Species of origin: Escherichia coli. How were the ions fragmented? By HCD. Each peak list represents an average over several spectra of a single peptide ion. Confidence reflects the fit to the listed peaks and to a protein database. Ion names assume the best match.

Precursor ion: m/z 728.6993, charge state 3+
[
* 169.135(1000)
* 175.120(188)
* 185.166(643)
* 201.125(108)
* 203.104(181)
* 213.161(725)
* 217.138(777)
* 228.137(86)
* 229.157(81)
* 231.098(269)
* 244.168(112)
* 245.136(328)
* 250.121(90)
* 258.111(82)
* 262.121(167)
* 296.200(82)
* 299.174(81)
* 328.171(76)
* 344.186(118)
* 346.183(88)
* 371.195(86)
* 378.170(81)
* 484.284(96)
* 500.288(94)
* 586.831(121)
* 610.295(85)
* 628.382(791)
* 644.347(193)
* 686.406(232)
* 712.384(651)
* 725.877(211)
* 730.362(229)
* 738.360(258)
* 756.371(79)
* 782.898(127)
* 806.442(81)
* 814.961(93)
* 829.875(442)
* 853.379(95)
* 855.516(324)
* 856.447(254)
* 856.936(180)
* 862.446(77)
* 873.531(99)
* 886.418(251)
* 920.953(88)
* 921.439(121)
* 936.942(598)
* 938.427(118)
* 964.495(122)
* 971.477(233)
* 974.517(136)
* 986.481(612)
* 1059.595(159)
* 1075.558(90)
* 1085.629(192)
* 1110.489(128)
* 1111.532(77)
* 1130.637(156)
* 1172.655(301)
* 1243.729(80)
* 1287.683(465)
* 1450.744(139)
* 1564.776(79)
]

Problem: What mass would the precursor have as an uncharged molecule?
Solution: In daltons, 2183.076, from (m/z − 1.00728) × 3.

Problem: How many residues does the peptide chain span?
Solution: Peptide length = 19 residues.

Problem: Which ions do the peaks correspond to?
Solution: 175.120 -> y1; 610.295 -> y5; 738.360 -> y6; 853.379 -> y7; 829.875 -> y14++; 886.418 -> y15++; 936.942 -> y16++; 986.481 -> y17++; 213.161 -> b2; 185.166 -> a2; 228.137 -> internal-LGG

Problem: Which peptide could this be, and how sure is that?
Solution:
  VLVTLGGRYDWADQSSFNR (very high)